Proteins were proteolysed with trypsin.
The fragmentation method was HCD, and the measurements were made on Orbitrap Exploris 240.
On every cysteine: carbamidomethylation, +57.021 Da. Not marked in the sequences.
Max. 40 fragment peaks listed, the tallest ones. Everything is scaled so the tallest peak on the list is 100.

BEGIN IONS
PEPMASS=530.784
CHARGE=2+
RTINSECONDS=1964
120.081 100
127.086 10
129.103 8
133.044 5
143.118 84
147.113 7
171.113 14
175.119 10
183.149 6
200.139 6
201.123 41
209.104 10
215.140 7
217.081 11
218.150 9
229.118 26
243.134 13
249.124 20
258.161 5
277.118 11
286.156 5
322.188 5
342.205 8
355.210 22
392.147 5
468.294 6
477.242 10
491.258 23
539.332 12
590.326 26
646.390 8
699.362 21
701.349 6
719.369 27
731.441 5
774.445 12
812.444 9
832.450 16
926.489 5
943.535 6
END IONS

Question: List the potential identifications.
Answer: DLLEVGTASR [99%]

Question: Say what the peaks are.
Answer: y1+ (175.12), y5+ (491.26), y6+ (590.33), y7+ (719.37), y8+ (832.45), b2+ (229.12), b3+ (342.21), a2+ (201.12)

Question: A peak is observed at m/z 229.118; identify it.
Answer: Assignment for m/z 229.118: b2+, i.e. the first 2 residues (DL), charge 1+.

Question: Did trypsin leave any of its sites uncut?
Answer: Count: 0.

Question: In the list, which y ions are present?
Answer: y1, y5, y6, y7 and y8.